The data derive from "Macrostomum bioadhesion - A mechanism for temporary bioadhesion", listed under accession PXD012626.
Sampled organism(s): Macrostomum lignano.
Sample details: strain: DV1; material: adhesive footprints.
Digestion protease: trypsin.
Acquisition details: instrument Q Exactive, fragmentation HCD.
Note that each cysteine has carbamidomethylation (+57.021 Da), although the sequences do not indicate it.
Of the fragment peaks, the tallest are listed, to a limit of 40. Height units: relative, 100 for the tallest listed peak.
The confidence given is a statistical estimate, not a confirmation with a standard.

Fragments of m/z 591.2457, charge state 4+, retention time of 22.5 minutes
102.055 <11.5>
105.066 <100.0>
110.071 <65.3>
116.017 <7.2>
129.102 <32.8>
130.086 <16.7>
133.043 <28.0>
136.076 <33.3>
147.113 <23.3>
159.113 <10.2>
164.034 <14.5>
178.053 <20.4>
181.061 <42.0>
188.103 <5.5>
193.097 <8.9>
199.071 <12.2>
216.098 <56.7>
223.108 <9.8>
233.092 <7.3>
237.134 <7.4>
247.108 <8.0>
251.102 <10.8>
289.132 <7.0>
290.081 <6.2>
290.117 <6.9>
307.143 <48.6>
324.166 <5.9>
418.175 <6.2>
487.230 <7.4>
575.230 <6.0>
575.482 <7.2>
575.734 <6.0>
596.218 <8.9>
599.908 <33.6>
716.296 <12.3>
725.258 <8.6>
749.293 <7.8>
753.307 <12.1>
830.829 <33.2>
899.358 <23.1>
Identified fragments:
147.113 → y1 +K
307.143 → y2 +C
596.218 → y4 +CE
725.258 → y5 +E
749.293 → y11++
830.829 → y12++ +Y
899.358 → y13++ +H
599.908 → y13+++
716.296 → y16+++ +YSV
216.098 → b2 +SQ
129.102 → y1-H2O
130.086 → y1-NH3
289.132 → y2-H2O
290.117 → y2-NH3
418.175 → y3-H2O
199.071 → b2-NH3
188.103 → a2
223.108 → int(YS-CO)
233.092 → int(YS-H2O)
237.134 → int(VH)
251.102 → int(YS)
290.081 → int(EC)
324.166 → int(SVH)
487.230 → int(YSVH)
102.055 → imm(E)
110.071 → imm(H)
133.043 → imm(C(cam))
136.076 → imm(Y)
Peptide matches:
- SQYSVHYNRVCQDECECK (0.90)
Modifications: only the fixed ones | Elemental formula: C95H144N30O35S3 | Monoisotopic mass: 2360.9573 Da | Intensity explained: 69% | Bond coverage: 8 of 17 | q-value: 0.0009 | Order taken from the database: S1-Q2, Y3-V5, N8-D13, C15-E16